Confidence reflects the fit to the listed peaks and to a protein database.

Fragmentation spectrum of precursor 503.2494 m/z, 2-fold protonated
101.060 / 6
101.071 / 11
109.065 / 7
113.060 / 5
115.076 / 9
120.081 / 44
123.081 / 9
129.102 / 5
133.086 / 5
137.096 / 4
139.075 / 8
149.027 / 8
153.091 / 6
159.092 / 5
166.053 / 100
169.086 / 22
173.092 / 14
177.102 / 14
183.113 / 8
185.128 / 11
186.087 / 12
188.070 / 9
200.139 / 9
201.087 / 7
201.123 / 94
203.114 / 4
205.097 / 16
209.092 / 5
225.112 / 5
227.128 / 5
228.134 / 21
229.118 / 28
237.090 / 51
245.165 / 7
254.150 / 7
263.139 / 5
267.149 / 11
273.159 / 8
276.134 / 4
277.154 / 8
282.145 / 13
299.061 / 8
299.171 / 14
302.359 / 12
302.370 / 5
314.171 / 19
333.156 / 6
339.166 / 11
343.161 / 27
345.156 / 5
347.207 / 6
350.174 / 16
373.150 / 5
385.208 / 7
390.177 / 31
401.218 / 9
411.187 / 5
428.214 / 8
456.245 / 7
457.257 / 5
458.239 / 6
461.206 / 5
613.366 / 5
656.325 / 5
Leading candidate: DLNLAELAM(+15.99)
Certainty: secure
Mods: oxidation on M9
Molecular formula: C42H72N10O16S
Calculated monoisotopic mass: 1004.4848 Da
Error: -0.6 ppm
Intensity explained: 46%
Cleavages seen: 6 of 8
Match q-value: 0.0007
Neutral mass: 1004.484 Da
Specificity: one end was not made by the enzyme
Order not fixed by the main ion series: D1-L2, A5-E6
Marked peaks: [(166.053, "y1"), (237.090, "y2"), (350.174, "y3"), (229.118, "b2"), (343.161, "b3"), (456.245, "b4"), (656.325, "b6"), (173.092, "y2-CH4SO"), (461.206, "y4-H2O"), (201.123, "a2"), (299.171, "NLA internal"), (314.171, "LAE internal"), (385.208, "AELA internal"), (428.214, "NLAE internal")]

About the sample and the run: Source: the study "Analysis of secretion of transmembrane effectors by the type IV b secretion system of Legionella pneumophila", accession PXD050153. The analysed material came from Legionella pneumophila. Proteins were subjected to digestion with trypsin. The peptide ions were fragmented by HCD; the mass spectrometer was Q Exactive.